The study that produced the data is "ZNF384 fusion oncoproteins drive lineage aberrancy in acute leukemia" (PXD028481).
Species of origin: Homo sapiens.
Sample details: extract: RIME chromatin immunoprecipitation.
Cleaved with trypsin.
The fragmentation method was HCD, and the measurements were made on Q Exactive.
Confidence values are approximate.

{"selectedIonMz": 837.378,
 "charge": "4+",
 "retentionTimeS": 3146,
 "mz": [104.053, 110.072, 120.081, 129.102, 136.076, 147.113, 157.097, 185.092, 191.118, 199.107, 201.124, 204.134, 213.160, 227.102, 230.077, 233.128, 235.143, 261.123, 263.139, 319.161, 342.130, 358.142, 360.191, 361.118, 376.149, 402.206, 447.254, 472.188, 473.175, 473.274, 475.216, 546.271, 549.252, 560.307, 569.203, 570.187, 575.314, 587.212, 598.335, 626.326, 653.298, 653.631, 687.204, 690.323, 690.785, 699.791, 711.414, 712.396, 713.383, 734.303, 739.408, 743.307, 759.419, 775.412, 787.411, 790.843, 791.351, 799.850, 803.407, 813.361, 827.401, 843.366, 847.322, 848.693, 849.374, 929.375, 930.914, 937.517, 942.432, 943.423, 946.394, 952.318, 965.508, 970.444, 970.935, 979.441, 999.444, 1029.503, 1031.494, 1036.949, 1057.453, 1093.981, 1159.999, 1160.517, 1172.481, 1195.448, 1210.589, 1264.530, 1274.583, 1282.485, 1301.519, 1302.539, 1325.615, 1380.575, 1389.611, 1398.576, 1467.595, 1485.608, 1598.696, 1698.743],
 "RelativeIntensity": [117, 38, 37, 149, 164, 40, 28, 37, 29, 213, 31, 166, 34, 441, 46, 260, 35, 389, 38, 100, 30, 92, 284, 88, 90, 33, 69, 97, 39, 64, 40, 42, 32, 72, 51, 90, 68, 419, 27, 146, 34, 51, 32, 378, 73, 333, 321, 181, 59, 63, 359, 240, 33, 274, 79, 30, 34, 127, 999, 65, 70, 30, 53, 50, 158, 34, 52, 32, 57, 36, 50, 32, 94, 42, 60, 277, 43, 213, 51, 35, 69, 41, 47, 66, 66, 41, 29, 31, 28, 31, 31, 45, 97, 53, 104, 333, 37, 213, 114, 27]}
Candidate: RM(ox)LESGLPEMNDPYVLSPEDDDDHQKDGK
ID confidence: 99%
Other candidates: none found
Monoisotopic mass: 3345.4766 Da
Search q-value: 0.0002
Protein match: Zinc finger protein 384 (ZNF384, Q8TF68)
Protein positions: 198-226
Species: Homo sapiens
Interpreted peaks:
803.41 → b7
227.10 → internal PE
587.21 → internal PEMND
261.12 → internal PY
690.32 → b6
739.41 → b7-CH4SO
699.79 → y12^2+
1398.58 → y12
360.19 → internal PYV
979.44 → y17^2+
775.41 → a7
233.13 → internal PY-CO
743.31 → y13^2+
1029.50 → b9
1485.61 → y13
199.11 → internal PE-CO
204.13 → y2
136.08 → imm. Y
129.10 → y1-H2O
626.33 → b6-CH4SO
799.85 → y14^2+
104.05 → imm. M
1598.70 → y14
1389.61 → b12
319.16 → y3
1325.62 → b12-CH4SO
472.19 → internal PEMN
965.51 → b9-CH4SO
358.14 → internal PEM
376.15 → internal DPY
361.12 → internal MND
690.79 → y12-H2O^2+
560.31 → internal PYVLS
827.40 → y7
447.25 → y4
1057.45 → y9
575.31 → y5
1172.48 → y10
473.27 → internal PYVL
734.30 → y13-H2O^2+
970.94 → y17-NH3^2+
942.43 → y8
1380.58 → y12-H2O
930.91 → y16^2+
653.63 → y17^3+ isotope
848.69 → y22^3+
230.08 → internal ND
970.44 → y17-H2O^2+
546.27 → b4
1093.98 → y19^2+
147.11 → y1
475.22 → internal DPYV
263.14 → internal YV
110.07 → imm. H
1467.60 → y13-H2O
185.09 → internal SP
235.14 → internal YV-CO
1036.95 → y18^2+
653.30 → y17^3+
791.35 → y14-H2O^2+ isotope
213.16 → internal VL
402.21 → b7^2+
1301.52 → y11
201.12 → internal LS
342.13 → internal PED
790.84 → y14-H2O^2+
1210.59 → b11-CH4SO
1274.58 → b11
157.10 → internal SP-CO